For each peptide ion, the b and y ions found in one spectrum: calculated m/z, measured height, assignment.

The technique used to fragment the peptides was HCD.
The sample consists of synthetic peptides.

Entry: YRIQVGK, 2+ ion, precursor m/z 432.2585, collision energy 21
- 147.113 (I=69) (y(1)+)
- 204.134 (I=68) (y(2)+)
- 281.161 (I=10) (b(4)++)
- 303.203 (I=26) (y(3)+)
- 320.172 (I=8) (b(2)+)
- 359.206 (I=6) (b(6)++)
- 431.261 (I=6) (y(4)+)
- 433.256 (I=7) (b(3)+)
- 544.345 (I=13) (y(5)+)
- 561.314 (I=45) (b(4)+)
- 660.383 (I=81) (b(5)+)
- 717.404 (I=100) (b(6)+)

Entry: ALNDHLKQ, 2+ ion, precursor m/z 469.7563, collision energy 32
- 147.076 (I=90) (y(1)+)
- 185.128 (I=45) (b(2)+)
- 275.171 (I=55) (y(2)+)
- 377.696 (I=19) (y(6)++)
- 388.255 (I=19) (y(3)+)
- 434.238 (I=19) (y(7)++)
- 525.314 (I=27) (y(4)+)
- 551.257 (I=43) (b(5)+)
- 640.341 (I=18) (y(5)+)
- 664.341 (I=33) (b(6)+)
- 754.384 (I=100) (y(6)+)

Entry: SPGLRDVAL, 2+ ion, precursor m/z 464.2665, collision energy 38
- 132.102 (I=50) (y(1)+)
- 185.092 (I=17) (b(2)+)
- 203.139 (I=16) (y(2)+)
- 242.114 (I=7) (b(3)+)
- 313.666 (I=9) (b(6)++)
- 355.198 (I=9) (b(4)+)
- 363.201 (I=2) (b(7)++)
- 420.751 (I=7) (y(8)++)
- 511.299 (I=2) (b(5)+)
- 573.336 (I=11) (y(5)+)
- 626.326 (I=49) (b(6)+)
- 686.420 (I=14) (y(6)+)
- 725.394 (I=19) (b(7)+)
- 743.441 (I=100) (y(7)+)
- 796.431 (I=16) (b(8)+)
- 840.494 (I=11) (y(8)+)

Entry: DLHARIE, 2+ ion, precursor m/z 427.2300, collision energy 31
- 148.060 (I=3) (y(1)+)
- 229.118 (I=2) (b(2)+)
- 261.145 (I=3) (y(2)+)
- 297.161 (I=6) (b(5)++)
- 313.174 (I=100) (y(5)++)
- 353.703 (I=1) (b(6)++)
- 366.177 (I=8) (b(3)+)
- 369.716 (I=8) (y(6)++)
- 417.246 (I=8) (y(3)+)
- 488.283 (I=72) (y(4)+)
- 593.315 (I=2) (b(5)+)
- 625.342 (I=47) (y(5)+)

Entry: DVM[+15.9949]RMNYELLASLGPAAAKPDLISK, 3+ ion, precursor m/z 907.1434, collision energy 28
- 147.113 (I=13) (y(1)+)
- 234.145 (I=35) (y(2)+)
- 347.229 (I=12) (y(3)+)
- 460.313 (I=12) (y(4)+)
- 528.218 (I=20) (b(8)++)
- 555.830 (I=72) (y(11)++)
- 584.340 (I=63) (y(12)++)
- 584.760 (I=48) (b(9)++)
- 640.882 (I=13) (y(13)++)
- 641.302 (I=45) (b(10)++)
- 672.393 (I=40) (y(6)+)
- 676.820 (I=30) (b(11)++)
- 719.917 (I=8) (y(15)++)
- 720.336 (I=10) (b(12)++)
- 800.488 (I=20) (y(7)+)
- 805.389 (I=12) (b(14)++)
- 871.525 (I=22) (y(8)+)
- 889.434 (I=18) (b(16)++)
- 926.386 (I=10) (b(7)+)
- 942.562 (I=28) (y(9)+)
- 1013.599 (I=8) (y(10)+)
- 1055.428 (I=33) (b(8)+)
- 1110.652 (I=75) (y(11)+)
- 1167.673 (I=100) (y(12)+)
- 1168.513 (I=33) (b(9)+)
- 1280.757 (I=18) (y(13)+)
- 1281.597 (I=12) (b(10)+)
- 1352.634 (I=15) (b(11)+)
- 1367.789 (I=12) (y(14)+)
- 1439.666 (I=17) (b(12)+)
- 1552.750 (I=20) (b(13)+)
- 1609.771 (I=15) (b(14)+)

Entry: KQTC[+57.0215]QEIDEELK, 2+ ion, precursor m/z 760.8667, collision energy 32
- 147.113 (I=64) (y(1)+)
- 257.161 (I=29) (b(2)+)
- 260.197 (I=84) (y(2)+)
- 358.208 (I=14) (b(3)+)
- 388.174 (I=4) (b(6)++)
- 389.239 (I=20) (y(3)+)
- 444.716 (I=1) (b(7)++)
- 502.229 (I=6) (b(8)++)
- 518.282 (I=50) (y(4)+)
- 566.751 (I=6) (b(9)++)
- 582.266 (I=3) (y(9)++)
- 633.309 (I=47) (y(5)+)
- 646.298 (I=9) (b(5)+)
- 687.814 (I=20) (b(11)++)
- 696.819 (I=6) (y(11)++)
- 746.393 (I=31) (y(6)+)
- 775.340 (I=26) (b(6)+)
- 875.436 (I=24) (y(7)+)
- 888.424 (I=27) (b(7)+)
- 1003.451 (I=53) (b(8)+)
- 1132.494 (I=24) (b(9)+)
- 1163.525 (I=31) (y(9)+)
- 1261.536 (I=47) (b(10)+)
- 1264.573 (I=100) (y(10)+)
- 1374.621 (I=21) (b(11)+)
- 1392.631 (I=23) (y(11)+)

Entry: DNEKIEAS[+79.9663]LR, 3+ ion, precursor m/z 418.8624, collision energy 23
- 175.119 (I=34) (y(1)+)
- 228.104 (I=6) (y(3)++)
- 230.077 (I=54) (b(2)+)
- 263.623 (I=43) (y(4)++)
- 288.203 (I=38) (y(2)+)
- 328.144 (I=7) (y(5)++)
- 359.120 (I=16) (b(3)+)
- 384.686 (I=10) (y(6)++)
- 448.734 (I=64) (y(7)++)
- 455.201 (I=44) (y(3)+)
- 487.215 (I=14) (b(4)+)
- 513.255 (I=100) (y(8)++)
- 526.238 (I=64) (y(4)+)
- 570.276 (I=30) (y(9)++)
- 600.299 (I=16) (b(5)+)
- 655.281 (I=37) (y(5)+)
- 729.341 (I=10) (b(6)+)
- 768.365 (I=28) (y(6)+)

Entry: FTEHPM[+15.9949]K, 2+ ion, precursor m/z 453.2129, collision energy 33
- 147.113 (I=31) (y(1)+)
- 249.123 (I=12) (b(2)+)
- 264.634 (I=4) (y(4)++)
- 294.148 (I=13) (y(2)+)
- 329.155 (I=2) (y(5)++)
- 379.679 (I=13) (y(6)++)
- 391.201 (I=100) (y(3)+)
- 515.225 (I=7) (b(4)+)
- 528.260 (I=18) (y(4)+)
- 657.302 (I=19) (y(5)+)
- 758.350 (I=35) (y(6)+)

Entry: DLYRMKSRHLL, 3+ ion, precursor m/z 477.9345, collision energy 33
- 132.102 (I=24) (y(1)+)
- 229.118 (I=7) (b(2)+)
- 245.186 (I=8) (y(2)+)
- 274.645 (I=1) (b(4)++)
- 313.193 (I=1) (y(5)++)
- 382.245 (I=2) (y(3)+)
- 520.811 (I=12) (y(8)++)
- 525.779 (I=9) (b(8)++)
- 538.346 (I=2) (y(4)+)
- 548.283 (I=4) (b(4)+)
- 594.309 (I=34) (b(9)++)
- 602.343 (I=100) (y(9)++)
- 625.378 (I=14) (y(5)+)
- 650.851 (I=10) (b(10)++)
- 658.885 (I=8) (y(10)++)
- 753.473 (I=2) (y(6)+)
- 884.513 (I=2) (y(7)+)

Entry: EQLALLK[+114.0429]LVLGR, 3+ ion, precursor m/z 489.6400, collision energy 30
- 175.119 (I=10) (y(1)+)
- 232.140 (I=32) (y(2)+)
- 258.108 (I=17) (b(2)+)
- 345.224 (I=89) (y(3)+)
- 400.261 (I=27) (y(6)++)
- 442.230 (I=4) (b(4)+)
- 444.293 (I=97) (y(4)+)
- 456.803 (I=28) (y(7)++)
- 513.345 (I=19) (y(8)++)
- 548.864 (I=9) (y(9)++)
- 555.314 (I=7) (b(5)+)
- 557.377 (I=100) (y(5)+)
- 605.406 (I=9) (y(10)++)
- 668.398 (I=9) (b(6)+)
- 799.515 (I=30) (y(6)+)
- 912.599 (I=10) (y(7)+)
- 1025.683 (I=5) (y(8)+)

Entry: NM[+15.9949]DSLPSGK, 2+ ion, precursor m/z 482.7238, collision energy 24
- 147.113 (I=3) (y(1)+)
- 204.134 (I=8) (y(2)+)
- 262.086 (I=40) (b(2)+)
- 291.166 (I=11) (y(3)+)
- 377.113 (I=9) (b(3)+)
- 388.219 (I=100) (y(4)+)
- 425.702 (I=20) (y(8)++)
- 464.145 (I=8) (b(4)+)
- 501.303 (I=14) (y(5)+)
- 577.229 (I=7) (b(5)+)
- 588.335 (I=35) (y(6)+)
- 703.362 (I=84) (y(7)+)
- 850.398 (I=3) (y(8)+)

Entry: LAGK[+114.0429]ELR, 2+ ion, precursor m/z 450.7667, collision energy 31
- 175.119 (I=15) (y(1)+)
- 185.128 (I=2) (b(2)+)
- 242.150 (I=4) (b(3)+)
- 288.203 (I=25) (y(2)+)
- 330.195 (I=6) (y(4)++)
- 417.246 (I=42) (y(3)+)
- 484.288 (I=2) (b(4)+)
- 613.330 (I=1) (b(5)+)
- 659.383 (I=100) (y(4)+)